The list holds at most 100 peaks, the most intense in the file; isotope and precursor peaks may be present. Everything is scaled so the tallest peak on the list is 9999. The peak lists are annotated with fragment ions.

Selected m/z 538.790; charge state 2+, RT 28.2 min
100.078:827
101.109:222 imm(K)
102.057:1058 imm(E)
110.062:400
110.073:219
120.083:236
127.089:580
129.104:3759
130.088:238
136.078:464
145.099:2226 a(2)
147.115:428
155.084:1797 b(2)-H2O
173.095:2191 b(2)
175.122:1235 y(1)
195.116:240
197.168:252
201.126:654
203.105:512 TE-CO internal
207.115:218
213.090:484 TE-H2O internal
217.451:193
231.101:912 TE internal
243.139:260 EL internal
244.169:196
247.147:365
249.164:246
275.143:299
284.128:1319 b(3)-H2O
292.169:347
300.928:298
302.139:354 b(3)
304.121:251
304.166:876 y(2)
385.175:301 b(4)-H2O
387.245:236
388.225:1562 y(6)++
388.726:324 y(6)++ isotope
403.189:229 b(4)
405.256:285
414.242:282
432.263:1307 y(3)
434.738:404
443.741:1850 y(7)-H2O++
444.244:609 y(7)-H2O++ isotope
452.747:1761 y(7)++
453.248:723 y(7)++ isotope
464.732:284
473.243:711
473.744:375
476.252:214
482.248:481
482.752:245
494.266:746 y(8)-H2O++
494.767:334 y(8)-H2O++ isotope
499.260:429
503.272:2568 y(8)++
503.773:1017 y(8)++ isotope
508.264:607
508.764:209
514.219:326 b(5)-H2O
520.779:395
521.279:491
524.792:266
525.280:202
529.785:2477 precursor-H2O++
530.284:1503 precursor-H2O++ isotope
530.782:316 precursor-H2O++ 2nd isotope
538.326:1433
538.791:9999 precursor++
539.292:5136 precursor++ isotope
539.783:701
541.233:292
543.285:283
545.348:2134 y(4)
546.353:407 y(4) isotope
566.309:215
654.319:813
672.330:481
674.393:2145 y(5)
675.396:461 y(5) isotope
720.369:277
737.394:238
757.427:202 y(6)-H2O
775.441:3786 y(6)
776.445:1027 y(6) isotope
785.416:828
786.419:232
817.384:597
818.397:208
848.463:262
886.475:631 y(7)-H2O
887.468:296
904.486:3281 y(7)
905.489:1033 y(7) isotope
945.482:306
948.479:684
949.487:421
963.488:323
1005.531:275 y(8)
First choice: ATETELKER, probability 99%
PTMs: none; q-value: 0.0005; Observed mass: 1075.565 Da; Termini: one end was not made by the enzyme

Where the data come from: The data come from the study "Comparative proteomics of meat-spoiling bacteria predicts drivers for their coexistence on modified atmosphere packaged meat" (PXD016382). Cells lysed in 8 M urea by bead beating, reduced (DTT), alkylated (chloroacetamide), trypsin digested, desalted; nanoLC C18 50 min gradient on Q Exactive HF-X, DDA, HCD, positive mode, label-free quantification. Recorded for this sample: material: bacterial cells; medium: meat simulation medium; time: exponential growth phase. Digested with trypsin. Acquisition: HCD on Q Exactive HF-X.